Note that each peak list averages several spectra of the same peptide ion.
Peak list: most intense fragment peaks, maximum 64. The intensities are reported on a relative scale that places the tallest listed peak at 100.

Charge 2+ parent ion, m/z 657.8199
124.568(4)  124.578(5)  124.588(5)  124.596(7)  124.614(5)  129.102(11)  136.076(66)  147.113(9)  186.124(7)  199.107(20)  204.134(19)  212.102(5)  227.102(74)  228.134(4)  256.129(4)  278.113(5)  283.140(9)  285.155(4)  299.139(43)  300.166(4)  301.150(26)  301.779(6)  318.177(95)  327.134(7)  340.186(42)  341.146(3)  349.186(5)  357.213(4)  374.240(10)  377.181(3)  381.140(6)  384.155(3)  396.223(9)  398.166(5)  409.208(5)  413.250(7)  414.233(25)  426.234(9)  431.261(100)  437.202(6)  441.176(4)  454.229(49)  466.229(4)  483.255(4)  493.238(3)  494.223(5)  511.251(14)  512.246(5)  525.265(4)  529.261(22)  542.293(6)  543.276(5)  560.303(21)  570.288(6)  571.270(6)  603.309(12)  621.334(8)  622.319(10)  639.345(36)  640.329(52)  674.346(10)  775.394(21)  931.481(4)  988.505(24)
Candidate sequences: {"YYGGVTAGGDGGLK": "highly likely, 95%"}
Bonds covered: 8 of 13; Protein: Mating pair stabilization protein TraN (traN, P24082); Location: 63-76; Taxon: Escherichia coli; Stretches of unproven order: G8-D10, G11-L13
Marked peaks:
| m/z | ion |
|---|---|
| 129.10 | y1-H2O |
| 136.08 | immonium Y |
| 147.11 | y1 |
| 228.13 | internal-GGL |
| 278.11 | internal-YGG |
| 299.14 | a2 |
| 327.13 | b2 |
| 357.21 | y4-NH3 |
| 374.24 | y4 |
| 377.18 | internal-YGGV |
| 384.16 | b3 |
| 441.18 | b4 |
| 529.26 | y6-NH3 |
| 603.31 | y7 |
| 674.35 | y8 |
| 775.39 | y9 |
| 931.48 | y11 |
| 988.51 | y12 |

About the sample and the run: The sample analysed here came from Escherichia coli. MS2 fragmentation method: HCD.